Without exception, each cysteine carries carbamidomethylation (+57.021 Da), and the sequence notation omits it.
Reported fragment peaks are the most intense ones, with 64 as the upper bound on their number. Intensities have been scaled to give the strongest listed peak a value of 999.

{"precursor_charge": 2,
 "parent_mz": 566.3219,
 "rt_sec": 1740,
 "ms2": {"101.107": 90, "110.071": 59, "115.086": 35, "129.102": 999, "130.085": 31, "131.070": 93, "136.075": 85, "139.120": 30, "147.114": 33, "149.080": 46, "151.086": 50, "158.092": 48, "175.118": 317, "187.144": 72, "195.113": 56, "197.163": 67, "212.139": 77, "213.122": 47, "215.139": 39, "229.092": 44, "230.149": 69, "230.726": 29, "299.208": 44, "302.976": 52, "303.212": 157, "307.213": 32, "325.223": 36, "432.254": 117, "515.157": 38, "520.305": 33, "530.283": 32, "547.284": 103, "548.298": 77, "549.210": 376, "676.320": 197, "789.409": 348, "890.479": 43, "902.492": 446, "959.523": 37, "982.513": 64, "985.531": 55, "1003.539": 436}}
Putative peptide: KTILEDEKR
Probability correct: 99%
Chemical formula: C48H86N14O17 | Calculated mass: 1130.6295 Da | Intensity explained: 52% | Bond coverage: 8 of 8 | Protein match: Low-density lipoprotein receptor (LDLR, P01130) | Taxon: Homo sapiens | Measured neutral mass: 1130.629 Da
Fragment assignments: 175.12 = y1 | 303.21 = y2 | 432.25 = y3 | 547.28 = y4 | 676.32 = y5 | 789.41 = y6 | 902.49 = y7 | 1003.54 = y8 | 230.15 = b2 | 158.09 = y1-NH3 | 985.53 = y8-H2O | 212.14 = b2-H2O | 213.12 = b2-NH3 | 325.22 = b3-H2O | 101.11 = a1 | 187.14 = internal TI-CO | 215.14 = internal TI

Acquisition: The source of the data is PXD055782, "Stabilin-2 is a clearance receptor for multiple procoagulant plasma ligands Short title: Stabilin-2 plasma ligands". In terms of species, the sample is from Homo sapiens. The sample: material: cultured cells incubated with human plasma; treatment: human plasma and biotin (TurboID proximity labeling); extract: streptavidin pull-down of biotinylated proteins. Peptides were produced with trypsin as the protease. For these measurements the instrument was Q Exactive and fragmentation was done by HCD.